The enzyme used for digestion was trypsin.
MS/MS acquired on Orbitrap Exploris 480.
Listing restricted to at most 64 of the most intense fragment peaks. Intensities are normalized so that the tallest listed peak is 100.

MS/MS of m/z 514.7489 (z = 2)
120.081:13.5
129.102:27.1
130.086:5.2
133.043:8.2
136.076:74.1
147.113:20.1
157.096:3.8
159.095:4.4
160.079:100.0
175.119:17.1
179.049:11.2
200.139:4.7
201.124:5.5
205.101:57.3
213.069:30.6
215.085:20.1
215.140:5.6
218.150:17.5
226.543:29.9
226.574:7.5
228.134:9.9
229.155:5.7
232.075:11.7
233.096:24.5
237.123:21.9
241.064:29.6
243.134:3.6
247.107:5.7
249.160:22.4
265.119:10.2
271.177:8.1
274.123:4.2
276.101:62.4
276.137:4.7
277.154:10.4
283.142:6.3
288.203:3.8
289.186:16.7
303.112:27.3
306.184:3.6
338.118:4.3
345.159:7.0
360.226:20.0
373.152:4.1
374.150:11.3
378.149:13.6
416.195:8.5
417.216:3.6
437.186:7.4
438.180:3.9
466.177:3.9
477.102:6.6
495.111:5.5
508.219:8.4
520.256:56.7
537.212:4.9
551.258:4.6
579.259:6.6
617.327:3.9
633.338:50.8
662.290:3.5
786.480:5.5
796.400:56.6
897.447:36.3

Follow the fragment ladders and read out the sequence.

The precursor has m/z 514.7489 and charge 2+, which gives a neutral mass of 1027.483 Da.

Beginning at water plus a proton (19.018), read the y ions from the C-terminus:
y1 147.113: +128.095 = K
y2 218.150: +71.037 = A
y3 289.186: +71.036 = A
y4 360.226: +71.040 = A
y5 520.256: +160.030 = C(+57.02)
y6 633.338: +113.082 = L/I
y7 796.400: +163.062 = Y
y8 897.447: +101.047 = T
The whole peptide (MH+) lies 131.04 above the last y ion, matching M

The match is MTYIC(+57.02)AAAK (calculated mass 1027.483 Da). The masses do not tell L from I, so that choice is not read from the ladders.

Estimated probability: 99%
Ions assigned: 129.10 (y1-18), 130.09 (y1-17), 133.04 (immonium C(cam)), 136.08 (immonium Y), 147.11 (y1), 200.14 (y2-18), 201.12 (y2-17), 205.10 (a2), 215.09 (b2-18), 218.15 (y2), 232.08 (internal C(+57.02)A), 233.10 (b2), 237.12 (internal TY-28), 247.11 (internal TY-18), 249.16 (internal YI-28), 265.12 (internal TY), 271.18 (y3-18), 274.12 (internal IC(+57.02)), 277.15 (internal YI), 289.19 (y3), 303.11 (internal C(+57.02)AA), 345.16 (internal IC(+57.02)A), 360.23 (y4), 374.15 (internal C(+57.02)AAA), 378.15 (b3-18), 416.20 (internal IC(+57.02)AA), 437.19 (internal YIC(+57.02)), 508.22 (internal YIC(+57.02)A), 520.26 (y5), 633.34 (y6), 796.40 (y7), 897.45 (y8)